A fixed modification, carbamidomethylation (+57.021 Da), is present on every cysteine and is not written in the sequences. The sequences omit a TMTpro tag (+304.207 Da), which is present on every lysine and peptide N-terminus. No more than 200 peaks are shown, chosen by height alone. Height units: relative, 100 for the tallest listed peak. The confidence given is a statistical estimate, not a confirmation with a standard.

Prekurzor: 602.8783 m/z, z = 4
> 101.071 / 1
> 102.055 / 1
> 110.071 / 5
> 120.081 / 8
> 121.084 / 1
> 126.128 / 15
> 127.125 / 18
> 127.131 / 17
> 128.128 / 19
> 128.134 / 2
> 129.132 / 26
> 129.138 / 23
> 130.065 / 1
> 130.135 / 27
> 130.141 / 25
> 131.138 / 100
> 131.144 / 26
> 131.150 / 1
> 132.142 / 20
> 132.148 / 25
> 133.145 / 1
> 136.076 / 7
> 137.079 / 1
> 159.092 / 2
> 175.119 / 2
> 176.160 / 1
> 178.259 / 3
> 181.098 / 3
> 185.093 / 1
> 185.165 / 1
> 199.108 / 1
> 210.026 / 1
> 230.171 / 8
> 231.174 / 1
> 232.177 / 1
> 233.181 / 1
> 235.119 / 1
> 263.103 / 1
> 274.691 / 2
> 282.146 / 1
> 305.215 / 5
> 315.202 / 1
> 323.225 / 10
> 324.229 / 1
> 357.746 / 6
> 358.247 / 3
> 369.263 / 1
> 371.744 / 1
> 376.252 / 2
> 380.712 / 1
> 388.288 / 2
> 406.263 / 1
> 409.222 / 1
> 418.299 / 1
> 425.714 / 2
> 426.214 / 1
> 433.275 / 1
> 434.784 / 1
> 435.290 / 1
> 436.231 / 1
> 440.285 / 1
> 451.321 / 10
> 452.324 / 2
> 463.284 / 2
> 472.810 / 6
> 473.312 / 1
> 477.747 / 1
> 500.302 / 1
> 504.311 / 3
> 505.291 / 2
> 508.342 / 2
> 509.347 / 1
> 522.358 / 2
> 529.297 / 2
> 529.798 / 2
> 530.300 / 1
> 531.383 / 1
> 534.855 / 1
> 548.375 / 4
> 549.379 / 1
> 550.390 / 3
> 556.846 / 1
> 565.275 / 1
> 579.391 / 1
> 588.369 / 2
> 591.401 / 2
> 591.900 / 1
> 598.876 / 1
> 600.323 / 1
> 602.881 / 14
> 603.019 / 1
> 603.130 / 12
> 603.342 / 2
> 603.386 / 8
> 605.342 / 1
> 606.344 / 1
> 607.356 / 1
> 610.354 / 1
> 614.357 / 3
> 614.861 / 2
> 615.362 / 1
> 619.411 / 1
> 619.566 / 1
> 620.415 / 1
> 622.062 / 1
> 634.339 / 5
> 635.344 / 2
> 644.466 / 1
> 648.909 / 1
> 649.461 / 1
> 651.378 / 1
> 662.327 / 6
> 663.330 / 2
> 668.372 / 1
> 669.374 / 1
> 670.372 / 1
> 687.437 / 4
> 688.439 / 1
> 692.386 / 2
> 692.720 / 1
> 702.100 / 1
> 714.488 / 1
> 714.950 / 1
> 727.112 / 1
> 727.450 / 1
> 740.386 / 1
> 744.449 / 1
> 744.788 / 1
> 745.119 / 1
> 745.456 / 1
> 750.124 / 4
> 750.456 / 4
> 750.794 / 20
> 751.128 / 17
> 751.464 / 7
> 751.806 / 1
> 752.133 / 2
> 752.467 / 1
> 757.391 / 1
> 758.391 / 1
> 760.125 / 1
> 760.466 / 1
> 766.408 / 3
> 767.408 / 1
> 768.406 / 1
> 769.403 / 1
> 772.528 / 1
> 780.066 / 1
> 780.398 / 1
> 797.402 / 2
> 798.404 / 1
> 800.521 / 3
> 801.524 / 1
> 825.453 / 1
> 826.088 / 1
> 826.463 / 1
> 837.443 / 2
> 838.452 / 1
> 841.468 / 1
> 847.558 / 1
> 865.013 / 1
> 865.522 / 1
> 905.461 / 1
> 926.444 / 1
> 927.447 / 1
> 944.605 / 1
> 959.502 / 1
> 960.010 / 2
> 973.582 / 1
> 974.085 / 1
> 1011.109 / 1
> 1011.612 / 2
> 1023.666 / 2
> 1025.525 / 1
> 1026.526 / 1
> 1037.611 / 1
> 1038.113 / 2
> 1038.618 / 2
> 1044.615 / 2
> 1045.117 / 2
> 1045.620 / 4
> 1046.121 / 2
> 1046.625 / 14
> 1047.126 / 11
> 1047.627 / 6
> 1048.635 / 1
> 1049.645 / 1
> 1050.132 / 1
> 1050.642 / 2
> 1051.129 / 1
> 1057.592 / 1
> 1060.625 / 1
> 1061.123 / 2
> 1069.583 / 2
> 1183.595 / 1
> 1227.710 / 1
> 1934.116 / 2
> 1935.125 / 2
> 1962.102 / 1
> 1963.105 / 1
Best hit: KMMLDLNKAK
Assignment confidence: good
PTMs: only the fixed ones; Molecular formula: C83[13C]28H194N18[15N]8O26S2; Calculated monoisotopic mass: 2407.4801 Da; Backbone bonds with an ion: 8 of 9; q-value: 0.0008; Organism: Mus musculus; Measured neutral mass: 2407.484 Da; Order not shown by the fragments: N7-K8
Ions assigned: 126.128 reporter, 127.125 reporter, 127.131 reporter, 128.128 reporter, 128.134 reporter, 129.132 reporter, 129.138 reporter, 130.135 reporter, 130.141 reporter, 131.138 reporter, 131.144 reporter, 131.150 reporter, 132.142 reporter, 132.148 reporter, 133.145 reporter, 305.215 intact tag, 369.263 b(1)^2, 434.784 b(2)^2, 435.290 b(2)^2 isotope, 451.321 y(1), 452.324 y(1) isotope, 500.302 b(3)^2, 522.358 y(2), 534.855 y(4)^2, 556.846 b(4)^2, 591.401 y(5)^2, 591.900 y(5)^2 isotope, 602.881 prec^4, 603.130 prec^4 isotope, 603.386 prec^4 2nd isotope, 614.357 b(5)^2, 614.861 b(5)^2 isotope, 615.362 b(5)^2 2nd isotope, 648.909 y(6)^2, 1227.710 b(5)

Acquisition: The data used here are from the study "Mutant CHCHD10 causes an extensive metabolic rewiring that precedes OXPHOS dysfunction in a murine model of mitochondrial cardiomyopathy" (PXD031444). The analysed material came from Mus musculus. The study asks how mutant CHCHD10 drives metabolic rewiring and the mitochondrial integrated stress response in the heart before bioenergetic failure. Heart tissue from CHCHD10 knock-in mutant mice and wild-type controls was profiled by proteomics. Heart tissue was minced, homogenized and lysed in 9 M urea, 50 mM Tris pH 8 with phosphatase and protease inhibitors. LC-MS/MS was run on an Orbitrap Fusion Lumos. Recorded for this sample: material: heart. The proteins were cleaved with trypsin. Instrument: Orbitrap Fusion Lumos (fragmentation by HCD).